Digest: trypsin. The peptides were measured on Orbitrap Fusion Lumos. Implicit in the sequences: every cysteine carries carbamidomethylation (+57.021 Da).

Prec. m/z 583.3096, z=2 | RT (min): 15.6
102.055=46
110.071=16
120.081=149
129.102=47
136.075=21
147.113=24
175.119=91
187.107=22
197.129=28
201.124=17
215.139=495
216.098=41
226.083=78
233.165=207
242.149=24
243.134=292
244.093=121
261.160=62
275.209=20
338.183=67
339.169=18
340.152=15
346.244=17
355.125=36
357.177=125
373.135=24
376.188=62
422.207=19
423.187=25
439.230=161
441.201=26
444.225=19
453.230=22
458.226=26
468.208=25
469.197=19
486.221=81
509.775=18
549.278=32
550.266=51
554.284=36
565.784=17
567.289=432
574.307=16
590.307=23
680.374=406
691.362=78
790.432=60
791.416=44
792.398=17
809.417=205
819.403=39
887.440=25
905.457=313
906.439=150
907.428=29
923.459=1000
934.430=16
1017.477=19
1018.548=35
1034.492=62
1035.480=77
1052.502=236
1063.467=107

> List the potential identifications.
FLDVTDEAKK, very strong

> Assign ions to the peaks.
905.457 → y8
233.165 → a2
120.081 → imm. F
691.362 → y6
261.160 → b2
376.188 → b3
790.432 → y7
129.102 → y1-H2O
102.055 → imm. E
1018.548 → y9
887.440 → y8-H2O
147.113 → y1
590.307 → y5
453.230 → y8++
275.209 → y2
444.225 → y8-H2O++
509.775 → y9++
346.244 → y3
574.307 → prec-H2O++

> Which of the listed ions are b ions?
b2 and b3.

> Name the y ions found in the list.
y1, y2, y3, y5, y6, y7, y8 and y9.

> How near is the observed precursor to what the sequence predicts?
The error is +1.7 ppm relative to the theoretical m/z of 583.3086.